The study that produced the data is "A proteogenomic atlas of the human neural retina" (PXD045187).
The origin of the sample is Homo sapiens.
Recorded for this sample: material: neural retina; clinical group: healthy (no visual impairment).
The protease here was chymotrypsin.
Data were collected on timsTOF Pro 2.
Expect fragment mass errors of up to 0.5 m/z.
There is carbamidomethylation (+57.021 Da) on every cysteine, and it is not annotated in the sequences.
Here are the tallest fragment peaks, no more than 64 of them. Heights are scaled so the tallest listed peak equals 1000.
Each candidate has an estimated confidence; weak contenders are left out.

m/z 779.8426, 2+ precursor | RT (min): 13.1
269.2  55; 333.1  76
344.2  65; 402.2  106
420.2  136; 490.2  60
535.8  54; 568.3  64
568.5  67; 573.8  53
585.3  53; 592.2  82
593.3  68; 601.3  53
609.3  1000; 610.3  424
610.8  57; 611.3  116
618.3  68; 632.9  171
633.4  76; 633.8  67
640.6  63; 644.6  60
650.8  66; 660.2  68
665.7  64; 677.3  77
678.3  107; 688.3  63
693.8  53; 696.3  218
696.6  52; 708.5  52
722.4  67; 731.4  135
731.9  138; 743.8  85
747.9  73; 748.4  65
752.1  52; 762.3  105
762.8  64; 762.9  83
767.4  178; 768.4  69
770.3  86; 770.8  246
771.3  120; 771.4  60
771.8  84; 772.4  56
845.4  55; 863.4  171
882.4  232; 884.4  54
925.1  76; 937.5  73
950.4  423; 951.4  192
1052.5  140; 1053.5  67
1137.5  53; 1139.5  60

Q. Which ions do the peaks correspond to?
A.
mz,ion
344.2,y3 +STH
609.3,y6 +PPA
696.3,y7 +S
767.4,y8 +A
882.4,y9 +D
1052.5,y11 +GL
1139.5,y12 +S
333.1,b3 +M(ox)GQ
420.2,b4 +S
677.3,b7 +SGL
863.4,b9 +DA
950.4,b10 +S
402.2,b4-H2O
490.2,b5-NH3
660.2,b7-NH3
845.4,b9-H2O
770.8,p-H2O++
610.3,y6 isotope
768.4,y8 isotope
951.4,b10 isotope
1053.5,y11 isotope

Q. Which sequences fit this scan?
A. M(ox)GQSSGLDASPPASTH - 99%

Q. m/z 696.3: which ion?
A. Peak m/z 696.3 -> y7: the last 7 residues (SPPASTH), charge 1+.

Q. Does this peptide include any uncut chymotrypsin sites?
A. 1 in total, after L7.

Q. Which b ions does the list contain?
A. b3, b4, b7, b9 and b10.